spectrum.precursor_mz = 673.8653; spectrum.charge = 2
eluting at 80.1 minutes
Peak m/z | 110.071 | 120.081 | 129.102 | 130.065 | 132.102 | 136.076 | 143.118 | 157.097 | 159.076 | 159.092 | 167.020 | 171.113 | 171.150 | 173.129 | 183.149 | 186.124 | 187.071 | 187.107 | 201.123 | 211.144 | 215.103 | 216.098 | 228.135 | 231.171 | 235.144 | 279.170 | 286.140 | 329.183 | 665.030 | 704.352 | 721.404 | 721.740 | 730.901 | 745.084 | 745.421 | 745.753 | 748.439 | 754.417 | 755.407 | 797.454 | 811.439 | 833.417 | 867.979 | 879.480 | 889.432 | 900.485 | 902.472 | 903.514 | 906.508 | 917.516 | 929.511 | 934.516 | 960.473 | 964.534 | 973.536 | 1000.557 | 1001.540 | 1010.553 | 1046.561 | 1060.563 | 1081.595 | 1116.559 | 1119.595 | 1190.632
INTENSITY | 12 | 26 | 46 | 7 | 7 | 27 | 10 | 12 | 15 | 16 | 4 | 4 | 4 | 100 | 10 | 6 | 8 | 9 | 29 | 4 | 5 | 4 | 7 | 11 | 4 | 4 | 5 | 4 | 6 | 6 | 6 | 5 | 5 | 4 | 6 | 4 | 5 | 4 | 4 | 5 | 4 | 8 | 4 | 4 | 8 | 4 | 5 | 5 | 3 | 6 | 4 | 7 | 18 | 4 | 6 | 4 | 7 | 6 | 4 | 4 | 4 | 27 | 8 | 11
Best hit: GVAGQWRFVDVL 0.99
Modified residues: none; Molecular formula: C63H95N17O16; Monoisotopic mass: 1345.7143 Da; Error: +1.3 ppm; Bond coverage: 8 of 11; Species: Homo sapiens; Neutral mass: 1345.716 Da; Residues whose order the peaks leave open: G1-V2, G4-Q5, R7-F8
Annotation: 120.081 -> imm F, 129.102 -> a2, 132.102 -> y1, 157.097 -> b2, 159.092 -> imm W, 228.135 -> b3, 231.171 -> y2, 748.439 -> y6, 902.472 -> b8, 934.516 -> y7, 973.536 -> a9, 1001.540 -> b9, 1116.559 -> b10, 1119.595 -> y9, 1190.632 -> y10

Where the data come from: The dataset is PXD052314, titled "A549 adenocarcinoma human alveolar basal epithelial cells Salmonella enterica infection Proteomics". Organisms in this study: Escherichia coli and Homo sapiens. Recorded for this sample: strain: A549; material: cells. Protease: none. The peptide ions were fragmented by HCD; the mass spectrometer was Orbitrap Exploris 480.